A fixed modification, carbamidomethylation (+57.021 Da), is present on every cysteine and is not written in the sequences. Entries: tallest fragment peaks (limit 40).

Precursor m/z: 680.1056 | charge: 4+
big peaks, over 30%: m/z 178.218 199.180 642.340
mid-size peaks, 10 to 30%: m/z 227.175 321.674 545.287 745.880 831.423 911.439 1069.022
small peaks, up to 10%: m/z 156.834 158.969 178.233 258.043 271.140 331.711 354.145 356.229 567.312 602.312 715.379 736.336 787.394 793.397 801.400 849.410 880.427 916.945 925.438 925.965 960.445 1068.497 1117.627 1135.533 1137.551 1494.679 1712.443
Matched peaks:
199.180  a2
227.175  b2
321.674  y5^2
356.229  internal-LK[+114.0429]
545.287  y4
642.340  y5
745.880  y13^2
793.397  y21^3
801.400  y14-NH3^2
880.427  y16-NH3^2
911.439  y8
1068.497  y20^2
Match: LLLK[+114.0429]SSGQSAQLLSHEPGDPPCLR
Confidence: 0.90
Modifications: a diglycine remnant of ubiquitin on K4
Formula: C116H193N35O38S
Calculated monoisotopic mass: 2716.3966 Da
Cleavages seen: 7 of 23
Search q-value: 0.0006
From protein: Nuclear pore complex protein Nup93 (NUP93, Q8N1F7)
Position in protein: 501-524
Taxon: Homo sapiens

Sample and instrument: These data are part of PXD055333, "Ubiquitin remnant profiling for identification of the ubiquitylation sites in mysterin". Source species: Homo sapiens. The digesting enzyme was trypsin. The mass spectrometer used was Orbitrap Fusion Lumos, with HCD as the fragmentation method.